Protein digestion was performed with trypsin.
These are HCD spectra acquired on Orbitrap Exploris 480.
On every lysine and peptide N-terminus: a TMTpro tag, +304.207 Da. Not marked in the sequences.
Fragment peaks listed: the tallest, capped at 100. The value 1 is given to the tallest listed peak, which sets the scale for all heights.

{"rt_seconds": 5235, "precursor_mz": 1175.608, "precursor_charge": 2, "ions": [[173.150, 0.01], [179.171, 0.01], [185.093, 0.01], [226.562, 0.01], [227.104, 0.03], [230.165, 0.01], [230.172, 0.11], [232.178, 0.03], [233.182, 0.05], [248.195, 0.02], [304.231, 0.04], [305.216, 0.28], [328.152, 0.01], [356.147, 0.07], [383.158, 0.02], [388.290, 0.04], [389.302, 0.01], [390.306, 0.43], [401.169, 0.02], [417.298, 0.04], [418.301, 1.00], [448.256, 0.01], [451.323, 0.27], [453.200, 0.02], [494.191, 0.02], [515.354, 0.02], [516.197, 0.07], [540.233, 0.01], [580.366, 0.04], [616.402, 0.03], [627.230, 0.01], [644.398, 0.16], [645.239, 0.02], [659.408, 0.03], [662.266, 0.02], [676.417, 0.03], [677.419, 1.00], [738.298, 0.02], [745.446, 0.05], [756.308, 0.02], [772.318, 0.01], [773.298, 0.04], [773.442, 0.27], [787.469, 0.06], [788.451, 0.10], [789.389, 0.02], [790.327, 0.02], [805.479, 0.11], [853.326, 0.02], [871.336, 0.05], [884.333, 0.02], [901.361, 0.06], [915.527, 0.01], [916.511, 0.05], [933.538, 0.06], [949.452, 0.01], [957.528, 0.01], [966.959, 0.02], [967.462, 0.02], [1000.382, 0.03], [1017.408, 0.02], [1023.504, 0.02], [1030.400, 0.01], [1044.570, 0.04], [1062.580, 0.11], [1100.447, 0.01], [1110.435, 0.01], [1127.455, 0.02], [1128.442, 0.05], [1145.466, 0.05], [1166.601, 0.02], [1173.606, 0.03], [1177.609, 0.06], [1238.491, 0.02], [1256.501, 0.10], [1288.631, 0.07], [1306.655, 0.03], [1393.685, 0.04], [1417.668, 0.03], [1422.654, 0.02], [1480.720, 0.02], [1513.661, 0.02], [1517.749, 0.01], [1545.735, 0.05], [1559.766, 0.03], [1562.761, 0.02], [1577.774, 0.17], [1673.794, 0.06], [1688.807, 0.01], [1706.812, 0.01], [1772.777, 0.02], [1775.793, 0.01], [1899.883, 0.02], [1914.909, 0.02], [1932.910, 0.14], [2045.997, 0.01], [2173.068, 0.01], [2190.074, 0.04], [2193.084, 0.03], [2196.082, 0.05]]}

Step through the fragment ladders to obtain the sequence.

The precursor m/z of 1175.608 at charge 2+ translates to a neutral mass of 2349.201 Da.

y-ion series, C-terminus onward, starting at 19.018 (water plus a proton):
y1 451.323: +432.305 = K(+304.21)
y2 580.366: +129.043 = E
y3 677.419: +97.053 = P
y4 805.479: +128.060 = Q
y5 933.538: +128.059 = Q
y6 1062.580: +129.042 = E
y7 1177.609: +115.029 = D
y8 1306.655: +129.046 = E
y9 1393.685: +87.030 = S
y10 1480.720: +87.035 = S
y11 1577.774: +97.054 = P
y12 1706.812: +129.038 = E
y14 1932.910: +226.098 = a gap, perhaps E + P
Remainder from the last y ion to MH+: 417.30 = L/I with the terminal +304.21

We read the b series from the N-terminus, starting from a proton (1.007):
b1 418.301: +417.294 = L/I with the terminal +304.21
b2 515.354: +97.053 = P
b3 644.398: +129.044 = E
b4 773.442: +129.044 = E
b6 957.528: +184.086 = a gap, perhaps P + S
b8 1173.606: +216.078 = a gap, perhaps C + L/I, or D + T, or E + S
b9 1288.631: +115.025 = D
b10 1417.668: +129.037 = E
b11 1545.735: +128.067 = Q
b12 1673.794: +128.059 = Q
b14 1899.883: +226.089 = a gap, perhaps E + P
From the last b ion up to MH+ less water: 432.32 = K(+304.21)

LPEEPSSEDEQQPEK is the matched peptide, and its calculated mass is 2349.183 Da. These steps cannot tell L from I.

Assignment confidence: almost certain
Annotated peaks:
| m/z | ion |
|---|---|
| 451.323 | y1+ |
| 580.366 | y2+ |
| 677.419 | y3+ |
| 805.479 | y4+ |
| 933.538 | y5+ |
| 1062.580 | y6+ |
| 1177.609 | y7+ |
| 1306.655 | y8+ |
| 1393.685 | y9+ |
| 1480.720 | y10+ |
| 1577.774 | y11+ |
| 789.389 | y11++ |
| 1706.812 | y12+ |
| 1932.910 | y14+ |
| 966.959 | y14++ |
| 418.301 | b1+ |
| 515.354 | b2+ |
| 644.398 | b3+ |
| 773.442 | b4+ |
| 957.528 | b6+ |
| 1173.606 | b8+ |
| 1288.631 | b9+ |
| 1417.668 | b10+ |
| 1545.735 | b11+ |
| 1673.794 | b12+ |
| 1899.883 | b14+ |
| 659.408 | y3-H2O+ |
| 787.469 | y4-H2O+ |
| 788.451 | y4-NH3+ |
| 915.527 | y5-H2O+ |
| 916.511 | y5-NH3+ |
| 1559.766 | y11-H2O+ |
| 1688.807 | y12-H2O+ |
| 1914.909 | y14-H2O+ |
| 390.306 | a1+ |
| 616.402 | a3+ |
| 745.446 | a4+ |
| 1166.601 | parent-H2O++ |
| 185.093 | int(PS) |
| 227.104 | int(PE) |
| 356.147 | int(PEE) |
| 401.169 | int(EPSS) |
| 453.200 | int(PEEP) |
| 516.197 | int(PSSED) |
| 540.233 | int(PEEPS) |
| 645.239 | int(PSSEDE) |
| 305.216 | tag ion |
| 967.462 | y14++ isotope |